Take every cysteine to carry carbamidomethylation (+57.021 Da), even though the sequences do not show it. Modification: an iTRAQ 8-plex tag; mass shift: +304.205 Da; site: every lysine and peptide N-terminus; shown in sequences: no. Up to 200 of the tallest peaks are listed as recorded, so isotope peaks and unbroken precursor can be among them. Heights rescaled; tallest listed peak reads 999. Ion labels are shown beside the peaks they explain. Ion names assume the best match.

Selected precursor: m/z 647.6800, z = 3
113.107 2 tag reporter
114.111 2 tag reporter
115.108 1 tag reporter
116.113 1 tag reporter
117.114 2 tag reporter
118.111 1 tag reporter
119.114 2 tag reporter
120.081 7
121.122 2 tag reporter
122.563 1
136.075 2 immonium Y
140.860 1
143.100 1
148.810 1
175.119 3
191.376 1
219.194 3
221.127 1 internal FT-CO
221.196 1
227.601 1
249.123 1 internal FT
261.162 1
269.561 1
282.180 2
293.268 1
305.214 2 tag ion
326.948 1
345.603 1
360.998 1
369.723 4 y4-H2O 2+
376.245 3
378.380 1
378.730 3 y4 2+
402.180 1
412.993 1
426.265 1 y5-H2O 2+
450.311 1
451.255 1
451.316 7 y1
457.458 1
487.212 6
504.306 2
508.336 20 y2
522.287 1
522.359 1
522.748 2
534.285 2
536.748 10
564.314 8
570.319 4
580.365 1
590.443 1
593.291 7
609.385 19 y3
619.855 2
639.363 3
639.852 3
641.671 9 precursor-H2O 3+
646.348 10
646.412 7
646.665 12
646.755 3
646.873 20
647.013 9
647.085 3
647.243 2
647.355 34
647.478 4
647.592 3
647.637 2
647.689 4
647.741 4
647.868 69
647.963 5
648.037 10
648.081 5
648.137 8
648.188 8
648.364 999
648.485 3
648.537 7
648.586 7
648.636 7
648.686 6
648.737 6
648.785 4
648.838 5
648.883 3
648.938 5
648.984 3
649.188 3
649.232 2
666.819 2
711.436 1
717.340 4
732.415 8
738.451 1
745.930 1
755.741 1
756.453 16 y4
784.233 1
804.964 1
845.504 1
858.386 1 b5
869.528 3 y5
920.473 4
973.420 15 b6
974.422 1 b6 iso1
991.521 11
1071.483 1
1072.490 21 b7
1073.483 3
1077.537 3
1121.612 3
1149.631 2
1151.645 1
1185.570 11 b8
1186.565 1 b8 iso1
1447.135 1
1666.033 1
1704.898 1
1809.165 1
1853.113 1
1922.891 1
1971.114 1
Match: M[Oxidation]N[Deamidated]GAYDVLFTGK, probability 95%
Molecular formula: C73[13C]14H137N19[15N]2O26S
Matched intensity: 10%
Species: Phaeodactylum tricornutum
Neutral mass: 1940.018 Da
Residues the ladder does not order: M1-Y5

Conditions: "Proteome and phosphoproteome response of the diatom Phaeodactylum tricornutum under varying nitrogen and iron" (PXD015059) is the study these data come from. The sample analysed here came from Phaeodactylum tricornutum. Sample conditions: material: cells. The protease here was trypsin. The spectra were recorded on LTQ Orbitrap Velos.